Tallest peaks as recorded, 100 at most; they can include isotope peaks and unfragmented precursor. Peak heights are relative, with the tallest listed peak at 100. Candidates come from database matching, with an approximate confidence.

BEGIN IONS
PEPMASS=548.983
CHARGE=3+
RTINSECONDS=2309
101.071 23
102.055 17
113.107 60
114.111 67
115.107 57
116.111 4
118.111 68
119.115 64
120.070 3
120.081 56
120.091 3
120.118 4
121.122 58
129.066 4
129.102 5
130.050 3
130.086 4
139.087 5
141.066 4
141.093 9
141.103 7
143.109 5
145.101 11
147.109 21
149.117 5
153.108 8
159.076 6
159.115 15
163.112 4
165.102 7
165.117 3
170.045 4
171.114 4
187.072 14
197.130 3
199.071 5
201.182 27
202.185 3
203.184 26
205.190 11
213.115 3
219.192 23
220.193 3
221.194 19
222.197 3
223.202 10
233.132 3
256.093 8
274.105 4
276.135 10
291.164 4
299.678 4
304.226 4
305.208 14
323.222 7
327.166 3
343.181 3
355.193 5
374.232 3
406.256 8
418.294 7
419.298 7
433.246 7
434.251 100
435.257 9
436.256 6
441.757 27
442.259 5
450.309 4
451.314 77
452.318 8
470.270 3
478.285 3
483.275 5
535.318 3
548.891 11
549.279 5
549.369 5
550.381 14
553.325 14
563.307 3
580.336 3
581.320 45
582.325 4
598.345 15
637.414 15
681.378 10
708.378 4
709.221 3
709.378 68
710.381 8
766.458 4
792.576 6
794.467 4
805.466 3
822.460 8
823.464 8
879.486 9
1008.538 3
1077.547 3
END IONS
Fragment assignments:
- 451.314: y1
- 637.414: y3
- 766.458: y4
- 434.251: b1
- 581.320: b2
- 709.378: b3
- 822.460: b4
- 879.486: b5
- 1008.538: b6
- 805.466: y5-H2O
- 563.307: b2-H2O
- 1077.547: b7-H2O
- 406.256: a1
- 553.325: a2
- 681.378: a3
- 794.467: a4
- 159.076: internal-GE-CO
- 171.114: internal-LG
- 187.072: internal-GE
- 101.071: Imm-Q
- 102.055: Imm-E
- 113.107: reporter
- 114.111: reporter
- 115.107: reporter
- 116.111: reporter
- 118.111: reporter
- 119.115: reporter
- 120.118: reporter
- 121.122: reporter
- 435.257: b1 isotope
- 452.318: y1 isotope
- 582.325: b2 isotope
- 710.381: b3 isotope
- 823.464: b4 isotope
Suggested sequence: (itraq8)-EFQLGESVK(itraq8)
Match confidence: high, 99%
Theoretical neutral mass: 1643.9344 Da; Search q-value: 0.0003; Residues the ladder does not order: S7-V8

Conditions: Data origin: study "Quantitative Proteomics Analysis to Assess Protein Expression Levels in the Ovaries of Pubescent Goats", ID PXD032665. Source organism: Capra hircus. The sample: strain: Anhui white goat; material: ovary; itraq mix: prepubertal and pubertal ovaries. Protease used: trypsin. MS used: Q Exactive HF.